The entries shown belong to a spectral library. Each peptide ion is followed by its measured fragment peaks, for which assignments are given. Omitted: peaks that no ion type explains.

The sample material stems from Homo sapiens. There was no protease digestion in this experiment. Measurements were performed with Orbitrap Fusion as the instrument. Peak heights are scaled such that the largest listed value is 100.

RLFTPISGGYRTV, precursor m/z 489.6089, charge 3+
112.087 2 imm. R-NH3
120.080 5 imm. F
136.075 7 imm. Y
145.060 2 int(SG)
219.134 4 y2
270.192 2 b2
326.674 2 y6²⁺
375.236 3 y3
399.239 2 b7-H2O²⁺
417.262 7 b3
427.748 2 b8-H2O²⁺
475.258 2 y9²⁺
500.298 17 b4-H2O
518.309 54 b4
538.299 5 y4
587.366 7 a5
595.320 14 y5
597.350 9 b5-H2O
615.359 19 b5
652.342 32 y6
700.453 11 a6
721.364 3 y7-H2O
728.446 31 b6
739.374 100 y7
815.478 14 b7
852.459 5 y8
P(correct): 0.99